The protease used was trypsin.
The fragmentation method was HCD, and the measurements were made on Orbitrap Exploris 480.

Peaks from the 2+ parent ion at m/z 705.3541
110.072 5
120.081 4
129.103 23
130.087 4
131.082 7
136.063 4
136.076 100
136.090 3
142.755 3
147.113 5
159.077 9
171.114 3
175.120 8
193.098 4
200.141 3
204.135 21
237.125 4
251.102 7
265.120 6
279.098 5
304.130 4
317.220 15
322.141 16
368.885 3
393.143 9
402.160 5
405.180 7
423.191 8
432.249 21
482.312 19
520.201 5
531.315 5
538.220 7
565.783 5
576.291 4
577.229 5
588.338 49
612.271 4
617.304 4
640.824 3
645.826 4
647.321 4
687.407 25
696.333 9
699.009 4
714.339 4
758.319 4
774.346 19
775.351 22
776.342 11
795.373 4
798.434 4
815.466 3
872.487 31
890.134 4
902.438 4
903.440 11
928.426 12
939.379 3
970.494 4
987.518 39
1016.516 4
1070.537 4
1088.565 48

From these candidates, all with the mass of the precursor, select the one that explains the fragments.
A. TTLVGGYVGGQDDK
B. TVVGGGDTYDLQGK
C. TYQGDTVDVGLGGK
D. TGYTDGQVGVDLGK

Best fit: D
Compare the matched b and y ions: 1 for A, 2 for B, 3 for C and 15 for D.

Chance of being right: 99%
Ions assigned: y1-H2O+ = 129.103, y1-NH3+ = 130.087, a2+ = 131.082, immonium Y = 136.076, y1+ = 147.113, b2+ = 159.077, internal LG = 171.114, y2+ = 204.135, internal YT-CO = 237.125, internal YT = 265.120, b3-H2O+ = 304.130, y3+ = 317.220, b3+ = 322.141, b4-H2O+ = 405.180, b4+ = 423.191, y4+ = 432.249, b5-H2O+ = 520.201, y5+ = 531.315, b5+ = 538.220, b6-H2O+ = 577.229, y6+ = 588.338, y13-H2O++ = 645.826, y7+ = 687.407, y8-NH3+ = 798.434, y8+ = 815.466, y9+ = 872.487, y10-NH3+ = 970.494, y10+ = 987.518, y11+ = 1088.565